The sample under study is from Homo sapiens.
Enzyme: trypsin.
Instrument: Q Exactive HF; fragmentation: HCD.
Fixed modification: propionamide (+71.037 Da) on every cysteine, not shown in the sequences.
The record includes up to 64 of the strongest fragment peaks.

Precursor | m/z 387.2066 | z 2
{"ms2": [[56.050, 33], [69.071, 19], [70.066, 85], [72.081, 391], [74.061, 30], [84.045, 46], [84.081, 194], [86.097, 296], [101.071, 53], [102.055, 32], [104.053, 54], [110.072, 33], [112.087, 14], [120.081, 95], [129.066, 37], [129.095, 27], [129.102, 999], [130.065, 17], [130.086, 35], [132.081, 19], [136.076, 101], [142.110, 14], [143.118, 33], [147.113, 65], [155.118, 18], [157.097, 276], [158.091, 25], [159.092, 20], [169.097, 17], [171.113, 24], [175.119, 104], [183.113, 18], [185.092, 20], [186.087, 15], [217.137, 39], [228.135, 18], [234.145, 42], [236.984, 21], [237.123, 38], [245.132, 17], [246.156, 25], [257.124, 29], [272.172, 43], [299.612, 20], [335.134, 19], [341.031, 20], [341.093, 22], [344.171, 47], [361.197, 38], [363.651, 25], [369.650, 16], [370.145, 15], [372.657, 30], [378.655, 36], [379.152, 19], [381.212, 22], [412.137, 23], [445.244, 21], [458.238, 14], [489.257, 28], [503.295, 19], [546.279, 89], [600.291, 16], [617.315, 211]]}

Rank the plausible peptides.
GVAGQWR 95%

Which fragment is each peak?
175.119 → y1
361.197 → y2
489.257 → y3
546.279 → y4
617.315 → y5
157.097 → b2
228.135 → b3
158.091 → y1-NH3
344.171 → y2-NH3
600.291 → y5-NH3
129.102 → a2
129.066 → internal-AG
143.118 → internal-VA-CO
171.113 → internal-VA
186.087 → internal-GQ
257.124 → internal-AGQ
72.081 → imm. V
84.045 → imm. Q-NH3
101.071 → imm. Q
112.087 → imm. R-NH3
159.092 → imm. W

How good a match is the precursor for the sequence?
Error +0.8 ppm vs. calculated m/z 387.2063.

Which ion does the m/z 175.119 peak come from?
The peak at m/z 175.119 belongs to y1, i.e. the last residue (R), charge 1+.

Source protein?
Ubiquitin carboxyl-terminal hydrolase isozyme L1 (UCHL1, P09936), residues 21 to 27.